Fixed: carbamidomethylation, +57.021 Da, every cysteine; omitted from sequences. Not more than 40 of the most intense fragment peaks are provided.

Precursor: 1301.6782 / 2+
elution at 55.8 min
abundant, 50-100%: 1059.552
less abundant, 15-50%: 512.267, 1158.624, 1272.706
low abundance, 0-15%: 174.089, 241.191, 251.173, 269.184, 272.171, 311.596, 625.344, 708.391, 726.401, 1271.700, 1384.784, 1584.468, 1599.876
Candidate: [Acetyl]-IIGEGLTYDDVLLVPNYSNVLPR [40%]; or anything else [60%]
Interpreted peaks:
* 272.171 = y_2
* 1059.552 = y_9
* 1158.624 = y_10
* 1271.700 = y_11
* 1384.784 = y_12
* 269.184 = b_2
* 512.267 = b_5
* 625.344 = b_6
* 726.401 = b_7
* 251.173 = b_2-H2O
* 708.391 = b_7-H2O
* 241.191 = a_2
* 1272.706 = y_11 isotope

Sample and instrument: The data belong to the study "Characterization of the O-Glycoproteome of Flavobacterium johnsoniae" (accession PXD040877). Origin (species): Flavobacterium johnsoniae UW101. Conditions of this sample: strain: UW101; material: soluble fraction; extract: SDS-PAGE gel bands, trypsin digest. The protease here was trypsin. The mass spectrometer used for acquisition was Orbitrap Fusion Lumos.